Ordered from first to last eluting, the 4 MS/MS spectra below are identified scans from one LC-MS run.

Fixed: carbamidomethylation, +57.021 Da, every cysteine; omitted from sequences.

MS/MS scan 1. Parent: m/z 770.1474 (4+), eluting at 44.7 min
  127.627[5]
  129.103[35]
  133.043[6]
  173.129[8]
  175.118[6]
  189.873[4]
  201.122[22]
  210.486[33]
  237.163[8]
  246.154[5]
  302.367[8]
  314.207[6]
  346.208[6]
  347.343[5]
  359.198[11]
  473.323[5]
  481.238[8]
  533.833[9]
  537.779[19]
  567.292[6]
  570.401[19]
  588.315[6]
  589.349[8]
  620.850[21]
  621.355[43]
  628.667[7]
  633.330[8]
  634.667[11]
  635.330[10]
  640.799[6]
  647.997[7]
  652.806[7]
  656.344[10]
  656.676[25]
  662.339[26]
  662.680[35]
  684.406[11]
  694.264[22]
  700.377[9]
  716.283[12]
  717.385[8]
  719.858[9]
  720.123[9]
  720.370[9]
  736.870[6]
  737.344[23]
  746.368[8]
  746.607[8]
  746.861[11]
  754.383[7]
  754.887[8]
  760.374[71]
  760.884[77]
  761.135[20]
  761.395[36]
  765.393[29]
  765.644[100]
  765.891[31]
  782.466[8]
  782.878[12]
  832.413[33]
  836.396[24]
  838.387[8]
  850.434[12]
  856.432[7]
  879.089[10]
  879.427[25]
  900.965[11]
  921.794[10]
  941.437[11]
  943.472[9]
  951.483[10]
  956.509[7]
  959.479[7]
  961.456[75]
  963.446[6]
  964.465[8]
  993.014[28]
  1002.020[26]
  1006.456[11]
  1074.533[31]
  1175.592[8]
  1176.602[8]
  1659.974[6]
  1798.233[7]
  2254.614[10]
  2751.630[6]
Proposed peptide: SLLKKPDGVKESTESSNTTIEDEDVKAR picked at isotope +1
Confidence: probable
Modified residues: none; Molecular formula: C128H218N36O51; Explained intensity: 46%; Bonds covered: 17 of 27; Source protein: Calcium/calmodulin-dependent protein kinase type II subunit delta (CAMK2D, Q13557)
Fragment matches: 175.118 is y1, 246.154 is y2, 473.323 is y4, 237.163 is y4^2, 717.385 is y6, 359.198 is y6^2, 832.413 is y7, 961.456 is y8, 481.238 is y8^2, 1074.533 is y9, 537.779 is y9^2, 1175.592 is y10, 782.878 is y14^2, 941.437 is y17^2, 836.396 is y23^3, 879.089 is y24^3, 921.794 is y25^3, 959.479 is y26^3, 201.122 is b2, 314.207 is b3, 570.401 is b5, 782.466 is b7, 533.833 is b10^2, 900.965 is b17^2, 951.483 is b18^2, 634.667 is b18^3, 1002.020 is b19^2, 838.387 is y15-H2O^2, 589.349 is b11-H2O^2, 993.014 is b19-H2O^2, 173.129 is a2, 765.393 is precursor-H2O^4, 765.644 is precursor-NH3^4, 765.891 is precursor-NH3^4+i, 879.427 is y24^3+i, 1176.602 is y10+i

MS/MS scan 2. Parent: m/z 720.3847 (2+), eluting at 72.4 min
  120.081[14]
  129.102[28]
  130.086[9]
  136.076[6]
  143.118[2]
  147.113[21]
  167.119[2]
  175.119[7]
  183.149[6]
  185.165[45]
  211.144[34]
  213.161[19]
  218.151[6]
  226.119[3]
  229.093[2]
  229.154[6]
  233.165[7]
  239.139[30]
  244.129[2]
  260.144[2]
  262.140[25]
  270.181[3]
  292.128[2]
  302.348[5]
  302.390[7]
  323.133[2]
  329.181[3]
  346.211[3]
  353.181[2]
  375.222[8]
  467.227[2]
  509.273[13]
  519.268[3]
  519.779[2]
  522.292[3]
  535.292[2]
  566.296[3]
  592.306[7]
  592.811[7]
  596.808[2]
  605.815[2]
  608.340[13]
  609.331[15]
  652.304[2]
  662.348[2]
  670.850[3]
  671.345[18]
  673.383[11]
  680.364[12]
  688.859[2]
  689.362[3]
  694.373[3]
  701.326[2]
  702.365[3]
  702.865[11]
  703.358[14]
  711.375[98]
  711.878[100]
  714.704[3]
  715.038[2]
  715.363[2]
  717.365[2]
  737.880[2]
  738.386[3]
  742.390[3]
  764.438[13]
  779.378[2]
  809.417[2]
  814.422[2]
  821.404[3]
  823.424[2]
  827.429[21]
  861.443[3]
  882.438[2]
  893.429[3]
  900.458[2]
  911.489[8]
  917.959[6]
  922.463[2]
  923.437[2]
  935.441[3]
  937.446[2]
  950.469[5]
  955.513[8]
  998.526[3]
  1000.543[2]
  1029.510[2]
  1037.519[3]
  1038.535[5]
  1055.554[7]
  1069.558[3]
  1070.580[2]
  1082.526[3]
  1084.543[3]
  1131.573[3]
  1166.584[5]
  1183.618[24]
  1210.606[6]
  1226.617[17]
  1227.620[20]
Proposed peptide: (ac)-TLNNKFASFIDK
Confidence: probable
Modified residues: acetylation on the N-terminus; Molecular formula: C66H102N16O20; Explained intensity: 53%; Bonds covered: 10 of 11
Fragment matches: 147.113 is y1, 262.140 is y2, 375.222 is y3, 522.292 is y4, 609.331 is y5, 680.364 is y6, 827.429 is y7, 955.513 is y8, 1069.558 is y9, 535.292 is y9^2, 1183.618 is y10, 592.306 is y10^2, 129.102 is y1-H2O, 130.086 is y1-NH3, 244.129 is y2-H2O, 662.348 is y6-H2O, 809.417 is y7-H2O, 1166.584 is y10-NH3, 239.139 is b2-H2O, 353.181 is b3-H2O, 467.227 is b4-H2O, 742.390 is b6-H2O, 814.422 is b7-NH3, 900.458 is b8-H2O, 229.154 is a2, 711.375 is precursor-H2O^2, 711.878 is precursor-NH3^2, 229.093 is int(NN), 120.081 is Imm-F, 592.811 is y10^2+i
Probably mixed in: VIGNGSFGVVYQAK/2 at m/z 719.89, with 213.161 is b2, 218.151 is y2, 270.181 is b3, 346.211 is y3, 509.273 is y4, 608.340 is y5, 998.526 is y9, 1055.554 is y10, 1226.617 is y12

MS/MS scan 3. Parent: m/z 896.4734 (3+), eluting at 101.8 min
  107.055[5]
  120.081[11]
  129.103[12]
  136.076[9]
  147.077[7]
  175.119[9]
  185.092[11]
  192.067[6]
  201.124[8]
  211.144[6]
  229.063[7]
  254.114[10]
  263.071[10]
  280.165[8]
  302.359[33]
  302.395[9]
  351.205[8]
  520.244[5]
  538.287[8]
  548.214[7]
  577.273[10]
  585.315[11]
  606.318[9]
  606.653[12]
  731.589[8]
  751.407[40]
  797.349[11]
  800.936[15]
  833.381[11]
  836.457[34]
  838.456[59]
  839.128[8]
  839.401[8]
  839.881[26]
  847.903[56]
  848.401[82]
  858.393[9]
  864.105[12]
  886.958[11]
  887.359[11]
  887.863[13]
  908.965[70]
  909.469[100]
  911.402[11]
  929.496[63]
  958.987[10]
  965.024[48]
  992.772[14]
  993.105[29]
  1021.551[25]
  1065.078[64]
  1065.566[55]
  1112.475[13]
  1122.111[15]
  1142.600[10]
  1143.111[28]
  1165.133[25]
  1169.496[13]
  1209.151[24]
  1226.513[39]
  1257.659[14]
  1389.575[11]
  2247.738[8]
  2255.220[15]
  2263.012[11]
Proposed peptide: SSPSSLSLAWAVPRAPSGAVLDYEVK
Confidence: probable
Modified residues: none; Molecular formula: C121H191N31O38; Explained intensity: 31%; Bonds covered: 10 of 25; Source protein: Ephrin type-B receptor 4 (EPHB4, P54760)
Fragment matches: 538.287 is y4, 751.407 is y14^2, 800.936 is y15^2, 836.457 is y16^2, 929.496 is y17^2, 965.024 is y18^2, 1021.551 is y19^2, 1065.078 is y20^2, 1165.133 is y22^2, 838.456 is y24^3, 129.103 is y1-H2O, 254.114 is b3-H2O, 147.077 is a2, 136.076 is Imm-Y

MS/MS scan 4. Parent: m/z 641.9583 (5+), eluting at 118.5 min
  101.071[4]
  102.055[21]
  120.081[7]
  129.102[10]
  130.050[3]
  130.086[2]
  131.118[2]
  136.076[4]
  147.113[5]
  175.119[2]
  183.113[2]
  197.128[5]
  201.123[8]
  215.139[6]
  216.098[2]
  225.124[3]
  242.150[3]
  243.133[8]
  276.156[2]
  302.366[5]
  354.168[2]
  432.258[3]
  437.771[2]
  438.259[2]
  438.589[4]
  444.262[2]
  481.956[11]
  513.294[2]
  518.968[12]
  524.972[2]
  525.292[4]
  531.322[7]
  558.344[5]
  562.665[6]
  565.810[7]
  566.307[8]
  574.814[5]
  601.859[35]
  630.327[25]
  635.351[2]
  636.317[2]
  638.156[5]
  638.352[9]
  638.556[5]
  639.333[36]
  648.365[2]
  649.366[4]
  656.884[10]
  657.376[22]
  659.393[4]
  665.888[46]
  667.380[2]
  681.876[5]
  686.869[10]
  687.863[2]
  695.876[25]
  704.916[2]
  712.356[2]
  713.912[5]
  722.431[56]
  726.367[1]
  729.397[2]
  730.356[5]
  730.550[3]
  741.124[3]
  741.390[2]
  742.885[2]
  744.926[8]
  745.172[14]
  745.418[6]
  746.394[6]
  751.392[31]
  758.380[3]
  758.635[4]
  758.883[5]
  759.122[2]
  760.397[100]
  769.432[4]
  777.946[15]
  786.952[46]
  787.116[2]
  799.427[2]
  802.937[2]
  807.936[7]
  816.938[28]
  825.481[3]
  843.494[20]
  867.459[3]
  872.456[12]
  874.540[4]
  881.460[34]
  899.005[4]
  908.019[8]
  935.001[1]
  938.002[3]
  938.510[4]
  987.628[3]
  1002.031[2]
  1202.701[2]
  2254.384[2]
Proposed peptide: EVTQLRHGVQELEIELQSQLSKKAALEK picked at isotope +1
Confidence: probable
Modified residues: none; Molecular formula: C139H238N40O46; Explained intensity: 81%; Bonds covered: 13 of 27; Source protein: Keratin, type I cytoskeletal 9 (KRT9, P35527)
Fragment matches: 147.113 is y1, 276.156 is y2, 874.540 is y8, 437.771 is y8^2, 987.628 is y9, 558.344 is y10^2, 1202.701 is y11, 601.859 is y11^2, 665.888 is y12^2, 444.262 is y12^3, 722.431 is y13^2, 481.956 is y13^3, 786.952 is y14^2, 524.972 is y14^3, 843.494 is y15^2, 562.665 is y15^3, 908.019 is y16^2, 574.814 is b10^2, 639.333 is b11^2, 695.876 is b12^2, 760.397 is b13^2, 816.938 is b14^2, 881.460 is b15^2, 938.002 is b16^2, 1002.031 is b17^2, 129.102 is y1-H2O, 130.086 is y1-NH3, 656.884 is y12-H2O^2, 657.376 is y12-NH3^2, 713.912 is y13-NH3^2, 777.946 is y14-H2O^2, 899.005 is y16-H2O^2, 565.810 is b10-H2O^2, 630.327 is b11-H2O^2, 686.869 is b12-H2O^2, 751.392 is b13-H2O^2, 807.936 is b14-H2O^2, 872.456 is b15-H2O^2, 102.055 is a1, 201.123 is a2, 638.156 is precursor-H2O^5, 638.352 is precursor-NH3^5, 215.139 is int(EL-CO), 216.098 is int(QS), 225.124 is int(EL-H2O), 242.150 is int(QL), 243.133 is int(EL), 101.071 is Imm-Q, 566.307 is b10-H2O^2+i, 638.556 is precursor-NH3^5+i, 938.510 is b16^2+i

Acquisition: Taxon: Homo sapiens. Enzyme: trypsin. MS/MS fragmentation: HCD.